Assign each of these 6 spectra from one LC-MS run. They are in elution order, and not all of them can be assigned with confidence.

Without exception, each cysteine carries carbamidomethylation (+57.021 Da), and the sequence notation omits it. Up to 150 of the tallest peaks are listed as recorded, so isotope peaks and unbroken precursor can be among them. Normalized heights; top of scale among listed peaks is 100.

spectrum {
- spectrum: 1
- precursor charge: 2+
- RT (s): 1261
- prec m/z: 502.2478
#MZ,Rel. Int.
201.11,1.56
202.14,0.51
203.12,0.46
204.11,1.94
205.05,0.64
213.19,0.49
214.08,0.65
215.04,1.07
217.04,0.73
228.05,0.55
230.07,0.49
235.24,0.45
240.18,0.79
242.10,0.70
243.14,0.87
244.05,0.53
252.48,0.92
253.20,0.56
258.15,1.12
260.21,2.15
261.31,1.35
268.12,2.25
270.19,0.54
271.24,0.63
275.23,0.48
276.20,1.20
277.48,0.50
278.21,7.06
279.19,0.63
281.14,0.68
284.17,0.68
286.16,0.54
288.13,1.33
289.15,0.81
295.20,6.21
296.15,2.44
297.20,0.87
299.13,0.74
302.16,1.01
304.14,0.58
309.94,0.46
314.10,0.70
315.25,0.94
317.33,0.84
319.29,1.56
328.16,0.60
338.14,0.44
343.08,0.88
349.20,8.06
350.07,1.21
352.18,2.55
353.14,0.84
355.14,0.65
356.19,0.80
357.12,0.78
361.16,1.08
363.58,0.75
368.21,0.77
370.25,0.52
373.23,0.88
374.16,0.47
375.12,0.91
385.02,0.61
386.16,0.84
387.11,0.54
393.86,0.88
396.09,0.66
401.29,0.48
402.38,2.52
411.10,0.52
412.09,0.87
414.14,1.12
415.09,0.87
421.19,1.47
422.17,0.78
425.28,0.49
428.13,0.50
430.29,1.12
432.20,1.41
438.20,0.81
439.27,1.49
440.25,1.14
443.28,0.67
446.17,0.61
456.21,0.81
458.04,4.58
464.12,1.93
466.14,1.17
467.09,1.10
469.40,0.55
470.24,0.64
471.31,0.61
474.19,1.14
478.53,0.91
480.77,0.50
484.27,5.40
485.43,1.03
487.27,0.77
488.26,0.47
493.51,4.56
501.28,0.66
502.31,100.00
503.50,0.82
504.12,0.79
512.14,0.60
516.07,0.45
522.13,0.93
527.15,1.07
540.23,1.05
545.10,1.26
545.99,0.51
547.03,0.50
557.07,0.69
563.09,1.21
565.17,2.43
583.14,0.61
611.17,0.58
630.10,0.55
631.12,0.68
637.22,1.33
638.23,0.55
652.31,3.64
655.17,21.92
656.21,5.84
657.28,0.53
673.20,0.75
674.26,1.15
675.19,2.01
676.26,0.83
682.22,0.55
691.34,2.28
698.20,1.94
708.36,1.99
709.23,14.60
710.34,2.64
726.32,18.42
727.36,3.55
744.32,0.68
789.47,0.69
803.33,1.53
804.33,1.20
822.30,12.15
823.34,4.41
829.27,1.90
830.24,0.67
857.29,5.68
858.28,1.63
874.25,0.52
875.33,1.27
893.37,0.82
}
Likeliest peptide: no reliable match

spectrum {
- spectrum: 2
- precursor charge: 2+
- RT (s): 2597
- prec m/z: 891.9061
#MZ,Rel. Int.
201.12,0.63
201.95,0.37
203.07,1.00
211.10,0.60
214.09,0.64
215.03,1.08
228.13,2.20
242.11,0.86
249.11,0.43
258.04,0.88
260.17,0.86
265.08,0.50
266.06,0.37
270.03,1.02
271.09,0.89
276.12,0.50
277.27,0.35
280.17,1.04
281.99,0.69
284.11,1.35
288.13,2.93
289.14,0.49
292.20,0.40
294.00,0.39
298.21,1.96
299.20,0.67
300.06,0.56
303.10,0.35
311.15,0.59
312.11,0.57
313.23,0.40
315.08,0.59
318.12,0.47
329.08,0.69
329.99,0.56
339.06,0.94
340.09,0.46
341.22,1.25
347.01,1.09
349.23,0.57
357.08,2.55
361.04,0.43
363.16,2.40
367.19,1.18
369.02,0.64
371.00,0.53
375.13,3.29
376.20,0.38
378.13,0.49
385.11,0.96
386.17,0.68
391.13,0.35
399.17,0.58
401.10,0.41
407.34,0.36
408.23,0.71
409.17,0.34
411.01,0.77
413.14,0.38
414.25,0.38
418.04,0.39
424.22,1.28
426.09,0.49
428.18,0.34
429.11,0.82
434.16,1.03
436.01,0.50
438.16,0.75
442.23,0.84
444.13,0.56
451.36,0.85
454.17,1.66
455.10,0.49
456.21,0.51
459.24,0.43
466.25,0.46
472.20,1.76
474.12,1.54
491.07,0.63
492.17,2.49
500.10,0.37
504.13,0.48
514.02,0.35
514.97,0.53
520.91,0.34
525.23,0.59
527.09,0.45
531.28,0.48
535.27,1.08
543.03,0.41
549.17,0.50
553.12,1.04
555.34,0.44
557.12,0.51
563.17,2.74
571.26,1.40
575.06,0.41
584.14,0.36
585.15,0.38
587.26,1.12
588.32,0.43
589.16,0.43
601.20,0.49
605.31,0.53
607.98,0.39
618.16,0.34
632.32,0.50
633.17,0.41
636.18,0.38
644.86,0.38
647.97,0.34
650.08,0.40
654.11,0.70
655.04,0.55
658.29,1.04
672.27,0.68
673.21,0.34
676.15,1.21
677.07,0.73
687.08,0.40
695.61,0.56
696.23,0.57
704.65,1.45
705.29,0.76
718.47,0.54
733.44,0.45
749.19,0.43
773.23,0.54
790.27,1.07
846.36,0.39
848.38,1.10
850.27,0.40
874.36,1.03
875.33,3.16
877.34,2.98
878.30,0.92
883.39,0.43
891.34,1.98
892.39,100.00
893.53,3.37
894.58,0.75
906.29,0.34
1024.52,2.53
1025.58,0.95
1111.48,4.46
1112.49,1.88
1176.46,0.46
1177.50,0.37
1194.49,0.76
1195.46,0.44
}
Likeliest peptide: N(deam)GDSPVTSFSNLAESEK (confident)
Fragment matches:
1111.48: y10
375.13: b4
877.34: y8
288.13: b3
563.17: y5
357.08: b4-H2O
1024.52: y9
492.17: y4
363.16: y3
1112.49: y10 isotope
472.20: b5
454.17: b5-H2O
571.26: b6
790.27: y7
658.29: y6-H2O
553.12: b6-H2O
270.03: b3-H2O
1025.58: y9 isotope
878.30: y8 isotope
672.27: b7
444.13: a5
276.12: y2
376.20: b4 isotope
906.29: b9
673.21: b7 isotope

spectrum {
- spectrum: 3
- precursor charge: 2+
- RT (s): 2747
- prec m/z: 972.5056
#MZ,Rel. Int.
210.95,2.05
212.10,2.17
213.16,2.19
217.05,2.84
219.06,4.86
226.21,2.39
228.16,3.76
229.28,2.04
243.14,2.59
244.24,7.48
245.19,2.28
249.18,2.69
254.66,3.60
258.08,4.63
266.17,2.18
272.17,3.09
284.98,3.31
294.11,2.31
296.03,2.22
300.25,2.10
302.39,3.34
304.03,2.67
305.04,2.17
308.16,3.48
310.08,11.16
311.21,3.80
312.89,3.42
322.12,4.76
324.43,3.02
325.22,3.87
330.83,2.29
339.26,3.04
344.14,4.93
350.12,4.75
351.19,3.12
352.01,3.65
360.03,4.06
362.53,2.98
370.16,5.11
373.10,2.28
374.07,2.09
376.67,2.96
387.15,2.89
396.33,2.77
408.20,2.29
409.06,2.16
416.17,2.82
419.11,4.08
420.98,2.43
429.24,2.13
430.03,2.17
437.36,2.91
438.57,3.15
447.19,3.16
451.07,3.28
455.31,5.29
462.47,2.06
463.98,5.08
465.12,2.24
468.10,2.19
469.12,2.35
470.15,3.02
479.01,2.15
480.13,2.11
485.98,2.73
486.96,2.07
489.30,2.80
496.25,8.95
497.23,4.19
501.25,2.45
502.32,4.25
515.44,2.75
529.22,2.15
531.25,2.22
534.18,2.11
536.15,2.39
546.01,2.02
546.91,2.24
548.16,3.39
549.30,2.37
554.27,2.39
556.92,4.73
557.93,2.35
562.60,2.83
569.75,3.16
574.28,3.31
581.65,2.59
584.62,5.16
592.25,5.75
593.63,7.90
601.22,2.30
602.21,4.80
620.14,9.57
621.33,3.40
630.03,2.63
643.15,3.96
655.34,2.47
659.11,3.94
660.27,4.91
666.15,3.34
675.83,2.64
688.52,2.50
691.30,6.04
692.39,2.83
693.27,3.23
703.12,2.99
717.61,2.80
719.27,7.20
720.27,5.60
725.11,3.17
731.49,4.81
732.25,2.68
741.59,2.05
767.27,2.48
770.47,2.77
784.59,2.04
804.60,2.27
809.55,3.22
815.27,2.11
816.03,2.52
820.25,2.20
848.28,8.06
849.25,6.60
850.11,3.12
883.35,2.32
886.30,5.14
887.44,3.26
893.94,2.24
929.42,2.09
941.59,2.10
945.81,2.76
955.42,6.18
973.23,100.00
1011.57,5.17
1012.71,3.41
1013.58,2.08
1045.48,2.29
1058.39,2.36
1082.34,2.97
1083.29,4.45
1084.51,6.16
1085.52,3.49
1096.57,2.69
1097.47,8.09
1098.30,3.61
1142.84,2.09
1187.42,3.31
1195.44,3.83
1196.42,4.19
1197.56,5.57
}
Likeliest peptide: KDGS(-h2o)LHVEPIAGVYWYK (likely); alternatively KD(-h2o)GSLHVEPIAGVYWYK (unlikely)
The peaks do not settle the modification site.
Fragment matches for the leading candidate:
310.08: y2
620.14: b6
496.25: y3
848.28: b8
244.24: b2
719.27: b7
886.30: y7
370.16: b4
731.49: y12 2+
602.21: b6-H2O
659.11: y4
352.01: b4-H2O
621.33: b6 isotope
887.44: y7 isotope
1096.57: y9
1058.39: b10
815.27: y6

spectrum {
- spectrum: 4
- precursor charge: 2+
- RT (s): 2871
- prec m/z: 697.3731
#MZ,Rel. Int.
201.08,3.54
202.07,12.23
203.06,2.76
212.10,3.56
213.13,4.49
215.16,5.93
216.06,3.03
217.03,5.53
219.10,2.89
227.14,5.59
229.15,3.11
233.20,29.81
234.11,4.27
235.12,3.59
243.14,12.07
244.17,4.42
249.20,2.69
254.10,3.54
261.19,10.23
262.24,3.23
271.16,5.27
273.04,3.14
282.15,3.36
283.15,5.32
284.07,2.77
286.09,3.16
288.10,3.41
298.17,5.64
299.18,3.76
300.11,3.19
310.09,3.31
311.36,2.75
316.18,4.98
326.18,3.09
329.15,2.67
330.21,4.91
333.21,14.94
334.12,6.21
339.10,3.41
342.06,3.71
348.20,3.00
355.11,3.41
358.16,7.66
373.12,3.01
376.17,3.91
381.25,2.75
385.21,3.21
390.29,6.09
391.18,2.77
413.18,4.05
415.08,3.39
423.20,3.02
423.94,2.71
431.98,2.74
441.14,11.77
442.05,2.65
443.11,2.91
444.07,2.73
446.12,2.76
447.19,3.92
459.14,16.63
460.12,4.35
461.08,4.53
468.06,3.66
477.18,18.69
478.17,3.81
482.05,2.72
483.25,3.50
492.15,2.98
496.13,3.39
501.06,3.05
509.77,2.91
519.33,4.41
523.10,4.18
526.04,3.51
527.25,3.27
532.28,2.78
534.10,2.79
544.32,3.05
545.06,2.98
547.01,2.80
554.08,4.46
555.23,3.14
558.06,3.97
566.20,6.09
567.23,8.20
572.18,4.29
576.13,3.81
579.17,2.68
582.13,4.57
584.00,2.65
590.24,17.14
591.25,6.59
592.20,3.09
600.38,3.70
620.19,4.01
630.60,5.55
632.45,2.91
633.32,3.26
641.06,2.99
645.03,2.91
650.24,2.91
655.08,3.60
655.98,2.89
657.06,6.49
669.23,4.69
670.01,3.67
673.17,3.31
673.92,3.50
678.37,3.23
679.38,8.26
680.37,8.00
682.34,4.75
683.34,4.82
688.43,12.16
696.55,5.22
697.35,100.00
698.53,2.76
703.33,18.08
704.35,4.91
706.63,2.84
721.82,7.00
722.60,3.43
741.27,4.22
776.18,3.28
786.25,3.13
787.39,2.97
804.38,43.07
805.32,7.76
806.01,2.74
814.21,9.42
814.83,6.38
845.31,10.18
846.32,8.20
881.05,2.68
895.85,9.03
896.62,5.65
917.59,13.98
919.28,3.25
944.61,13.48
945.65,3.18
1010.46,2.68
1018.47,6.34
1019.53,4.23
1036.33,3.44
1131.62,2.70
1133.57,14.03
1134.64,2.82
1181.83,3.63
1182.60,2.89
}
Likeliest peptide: EMDTLTLLSSKR (confident)
Fragment matches:
804.38: y7 or b7
233.20: a2
477.18: b4 or y4
703.33: y6
590.24: b5 or y5
1133.57: y10
917.59: y8
688.43: prec-H2O 2+
243.14: b2-H2O
261.19: b2
358.16: b3-H2O
1018.47: y9
390.29: y3
704.35: y6 isotope
572.18: b5-H2O
1019.53: y9 isotope
376.17: b3
348.20: a3
1134.64: y10 isotope

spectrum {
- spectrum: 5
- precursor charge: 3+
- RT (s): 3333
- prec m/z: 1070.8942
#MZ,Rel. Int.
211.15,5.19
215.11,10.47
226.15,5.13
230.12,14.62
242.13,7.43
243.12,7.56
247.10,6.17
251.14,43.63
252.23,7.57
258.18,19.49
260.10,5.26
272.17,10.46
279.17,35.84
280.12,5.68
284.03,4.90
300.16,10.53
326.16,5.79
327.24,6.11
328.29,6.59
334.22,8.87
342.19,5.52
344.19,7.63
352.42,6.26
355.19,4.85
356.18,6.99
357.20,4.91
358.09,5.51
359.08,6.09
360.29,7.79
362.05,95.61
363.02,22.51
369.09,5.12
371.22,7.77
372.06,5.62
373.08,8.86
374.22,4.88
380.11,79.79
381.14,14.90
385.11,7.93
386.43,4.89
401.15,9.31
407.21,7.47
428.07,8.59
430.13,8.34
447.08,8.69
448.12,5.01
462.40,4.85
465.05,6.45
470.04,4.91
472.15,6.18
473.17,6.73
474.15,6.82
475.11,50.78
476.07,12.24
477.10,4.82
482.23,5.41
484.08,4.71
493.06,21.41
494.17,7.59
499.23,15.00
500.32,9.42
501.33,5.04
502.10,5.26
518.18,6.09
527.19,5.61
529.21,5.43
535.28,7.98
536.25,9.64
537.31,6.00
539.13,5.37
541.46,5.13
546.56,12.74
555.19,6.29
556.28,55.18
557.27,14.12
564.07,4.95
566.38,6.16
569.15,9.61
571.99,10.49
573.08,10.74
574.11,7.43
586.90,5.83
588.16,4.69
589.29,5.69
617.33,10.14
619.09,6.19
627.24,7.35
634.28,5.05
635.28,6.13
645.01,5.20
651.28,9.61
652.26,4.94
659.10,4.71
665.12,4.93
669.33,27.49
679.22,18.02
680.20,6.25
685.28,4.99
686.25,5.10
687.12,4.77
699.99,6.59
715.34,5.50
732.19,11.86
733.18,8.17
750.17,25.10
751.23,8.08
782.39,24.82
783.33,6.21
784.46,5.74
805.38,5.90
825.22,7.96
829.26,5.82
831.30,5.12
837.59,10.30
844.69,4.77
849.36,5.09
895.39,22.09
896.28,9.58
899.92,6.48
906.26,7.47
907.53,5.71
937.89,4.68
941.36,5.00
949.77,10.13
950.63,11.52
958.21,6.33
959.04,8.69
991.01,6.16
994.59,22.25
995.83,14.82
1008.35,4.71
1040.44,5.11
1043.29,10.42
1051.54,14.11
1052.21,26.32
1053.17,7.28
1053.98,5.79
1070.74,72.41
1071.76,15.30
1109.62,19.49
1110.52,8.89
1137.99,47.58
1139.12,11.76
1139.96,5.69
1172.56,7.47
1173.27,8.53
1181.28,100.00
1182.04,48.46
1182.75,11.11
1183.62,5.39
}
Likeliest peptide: DYTIWAVSGDSVQNHIDKADVLLLGPQVR selected as M+1 (likely); alternatively DYTIWAVSGDSVQN(deam)HIDKADVLLLGPQVR (unlikely)
Fragment matches for the leading candidate:
1181.28: y22 2+
362.05: b3-H2O
380.11: b3
556.28: y5
475.11: b4-H2O
1137.99: y21 2+
251.14: a2
669.33: y6
750.17: b6
782.39: y7
363.02: b3-H2O isotope
994.59: y9
895.39: y8
493.06: b4
1109.62: y10
679.22: b5
499.23: y4
381.14: b3 isotope
557.27: y5 isotope
1051.54: y19 2+
476.07: b4-H2O isotope
837.59: y15 2+ or b15 2+
651.28: y6-H2O or a5
896.28: y8 isotope
1110.52: y10 isotope
751.23: b6 isotope
494.17: b4 isotope
680.20: b5 isotope
783.33: y7 isotope
831.30: b7-H2O
849.36: b7

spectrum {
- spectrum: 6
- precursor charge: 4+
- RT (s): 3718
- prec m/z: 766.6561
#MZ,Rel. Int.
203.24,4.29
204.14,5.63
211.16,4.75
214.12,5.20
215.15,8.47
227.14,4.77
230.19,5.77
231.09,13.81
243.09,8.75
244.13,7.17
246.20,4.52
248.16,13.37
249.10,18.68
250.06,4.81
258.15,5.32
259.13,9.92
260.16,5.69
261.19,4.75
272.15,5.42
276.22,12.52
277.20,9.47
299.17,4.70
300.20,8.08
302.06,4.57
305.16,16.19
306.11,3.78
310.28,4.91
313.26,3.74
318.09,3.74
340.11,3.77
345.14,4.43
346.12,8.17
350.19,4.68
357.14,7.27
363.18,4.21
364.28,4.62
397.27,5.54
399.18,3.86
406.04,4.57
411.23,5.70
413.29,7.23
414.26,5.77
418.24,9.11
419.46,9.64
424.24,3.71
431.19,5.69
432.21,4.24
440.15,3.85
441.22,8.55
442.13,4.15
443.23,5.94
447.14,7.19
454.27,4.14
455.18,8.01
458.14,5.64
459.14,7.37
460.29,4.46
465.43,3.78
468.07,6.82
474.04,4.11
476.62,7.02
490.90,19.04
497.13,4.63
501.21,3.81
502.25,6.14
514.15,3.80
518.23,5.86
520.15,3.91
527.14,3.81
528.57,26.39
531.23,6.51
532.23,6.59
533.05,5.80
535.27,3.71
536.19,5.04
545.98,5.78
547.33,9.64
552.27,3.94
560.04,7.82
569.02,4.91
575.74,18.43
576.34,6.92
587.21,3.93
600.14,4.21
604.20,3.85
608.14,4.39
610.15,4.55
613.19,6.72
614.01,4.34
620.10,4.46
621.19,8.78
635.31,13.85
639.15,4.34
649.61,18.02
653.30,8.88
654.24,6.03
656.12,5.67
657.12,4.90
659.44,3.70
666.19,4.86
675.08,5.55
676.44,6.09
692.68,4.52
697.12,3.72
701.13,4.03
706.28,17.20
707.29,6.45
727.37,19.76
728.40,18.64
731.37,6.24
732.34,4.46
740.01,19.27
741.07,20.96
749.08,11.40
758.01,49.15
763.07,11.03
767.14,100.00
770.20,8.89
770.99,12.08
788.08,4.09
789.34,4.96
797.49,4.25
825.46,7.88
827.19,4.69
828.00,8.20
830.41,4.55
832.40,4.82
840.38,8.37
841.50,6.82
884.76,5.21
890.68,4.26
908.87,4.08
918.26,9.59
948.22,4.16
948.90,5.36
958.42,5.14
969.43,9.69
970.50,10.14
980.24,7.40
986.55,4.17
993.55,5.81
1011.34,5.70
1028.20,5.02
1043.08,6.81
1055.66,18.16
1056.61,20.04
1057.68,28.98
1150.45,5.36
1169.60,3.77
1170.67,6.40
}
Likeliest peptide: DDAFDHHAAIGFIELWGLPTKVNSIVK(but) (likely); alternatively DDAFDHHAAIGFIELWGLPTK(but)VNSIVK (unlikely)
The peaks do not settle the modification site.
Fragment matches for the leading candidate:
528.57: y9 2+
490.90: b9 2+
575.74: b11 2+
1055.66: y9
649.61: b12 2+
706.28: b13 2+ or y12 2+
231.09: b2
763.07: y13 2+
980.24: b9
1150.45: b11
302.06: b3
701.13: b6
514.15: b14 3+

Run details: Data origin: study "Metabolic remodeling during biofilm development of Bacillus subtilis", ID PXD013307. The sample material stems from Bacillus subtilis subsp. subtilis NCIB 3610 = ATCC 6051 = DSM 10. Recorded for this sample: strain: NCIB 3610; material: pellicle biofilm cells; time: 28 h. The enzyme used for digestion was trypsin. Fragmentation used: HCD. Fragment masses are of low resolution, good to about 0.5 m/z.